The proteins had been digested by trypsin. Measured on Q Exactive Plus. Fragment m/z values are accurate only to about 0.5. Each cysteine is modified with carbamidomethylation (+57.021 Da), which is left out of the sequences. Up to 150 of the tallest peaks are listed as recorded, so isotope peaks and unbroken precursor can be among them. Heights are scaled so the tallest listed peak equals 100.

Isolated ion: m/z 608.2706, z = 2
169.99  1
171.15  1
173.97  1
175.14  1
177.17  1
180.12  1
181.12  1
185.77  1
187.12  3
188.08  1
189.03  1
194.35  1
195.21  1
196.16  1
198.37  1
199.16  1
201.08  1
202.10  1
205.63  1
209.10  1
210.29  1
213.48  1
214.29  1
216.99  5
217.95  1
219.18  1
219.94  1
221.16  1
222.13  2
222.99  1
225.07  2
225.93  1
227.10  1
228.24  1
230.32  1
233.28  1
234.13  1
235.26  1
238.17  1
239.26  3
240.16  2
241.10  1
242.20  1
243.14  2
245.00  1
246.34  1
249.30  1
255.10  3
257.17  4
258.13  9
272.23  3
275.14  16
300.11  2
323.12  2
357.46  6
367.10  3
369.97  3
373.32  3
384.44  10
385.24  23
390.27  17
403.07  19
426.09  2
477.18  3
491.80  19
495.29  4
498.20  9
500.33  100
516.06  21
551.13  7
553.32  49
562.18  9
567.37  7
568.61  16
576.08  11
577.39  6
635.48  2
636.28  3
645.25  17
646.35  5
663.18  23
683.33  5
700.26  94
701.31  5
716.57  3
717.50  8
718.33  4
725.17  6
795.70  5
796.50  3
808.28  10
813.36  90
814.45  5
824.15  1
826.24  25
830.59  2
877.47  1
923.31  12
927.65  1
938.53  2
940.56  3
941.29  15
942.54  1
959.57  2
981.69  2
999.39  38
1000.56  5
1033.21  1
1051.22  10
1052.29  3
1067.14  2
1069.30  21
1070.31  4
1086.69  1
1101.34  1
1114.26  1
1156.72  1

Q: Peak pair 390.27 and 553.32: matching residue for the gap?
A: The gap is 163.05, which matches tyrosine (Y), residue mass 163.06.

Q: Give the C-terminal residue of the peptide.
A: Lysine, symbol K.

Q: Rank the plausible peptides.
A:
  DTWLM(ox)YDQK (confidence 0.99)

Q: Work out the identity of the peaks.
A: 216.99 [b2]; 257.17 [y2-H2O]; 258.13 [y2-NH3]; 275.14 [y2]; 390.27 [y3]; 403.07 [b3]; 498.20 [b4-H2O]; 500.33 [y7++]; 516.06 [b4]; 553.32 [y4]; 645.25 [b5-H2O]; 646.35 [b5-H2O 13C]; 663.18 [b5]; 700.26 [y5]; 701.31 [y5 13C]; 808.28 [b6-H2O]; 813.36 [y6]; 814.45 [y6 13C]; 826.24 [b6]; 923.31 [b7-H2O]; 941.29 [b7]; 999.39 [y7]; 1000.56 [y7 13C]; 1069.30 [b8]; 1070.31 [b8 13C]

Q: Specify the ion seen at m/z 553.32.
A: m/z: 553.32 | Ion: y4 | Description: the last 4 residues (YDQK), charge 1+